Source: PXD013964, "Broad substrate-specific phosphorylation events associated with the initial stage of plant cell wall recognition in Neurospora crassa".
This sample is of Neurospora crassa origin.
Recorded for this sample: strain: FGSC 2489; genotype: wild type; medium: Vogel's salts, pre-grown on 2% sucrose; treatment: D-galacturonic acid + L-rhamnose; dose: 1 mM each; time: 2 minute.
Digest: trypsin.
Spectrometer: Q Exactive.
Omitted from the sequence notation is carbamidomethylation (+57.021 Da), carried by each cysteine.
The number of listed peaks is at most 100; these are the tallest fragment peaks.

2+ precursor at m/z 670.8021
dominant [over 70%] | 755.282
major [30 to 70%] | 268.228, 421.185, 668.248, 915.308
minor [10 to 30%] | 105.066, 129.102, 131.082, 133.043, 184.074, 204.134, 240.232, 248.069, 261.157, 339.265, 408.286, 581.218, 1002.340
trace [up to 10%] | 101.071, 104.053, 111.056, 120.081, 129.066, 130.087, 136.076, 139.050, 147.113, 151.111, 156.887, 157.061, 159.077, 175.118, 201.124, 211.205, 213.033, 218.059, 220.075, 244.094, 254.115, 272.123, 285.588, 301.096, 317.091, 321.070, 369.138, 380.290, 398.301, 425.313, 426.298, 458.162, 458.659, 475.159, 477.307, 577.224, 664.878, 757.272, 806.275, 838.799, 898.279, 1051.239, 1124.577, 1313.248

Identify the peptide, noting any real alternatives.
(+210.20)-GASCSSCCGGK - 0.90

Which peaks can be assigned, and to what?
147.113 y1
204.134 y2
261.157 y3
421.185 y4
581.218 y5
668.248 y6
755.282 y7
915.308 y8
458.162 y8²⁺
1002.340 y9
268.228 b1
339.265 b2
426.298 b3
129.102 y1-H2O
130.087 y1-NH3
369.138 y7-H2O²⁺
898.279 y8-NH3
408.286 b3-H2O
240.232 a1
398.301 a3
131.082 internal AS-CO
159.077 internal AS
218.059 internal CG
220.075 internal SC-CO
248.069 internal SC
321.070 internal CC
133.043 imm C(cam)

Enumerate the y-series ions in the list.
y1, y2, y3, y4, y5, y6, y7, y8 and y9.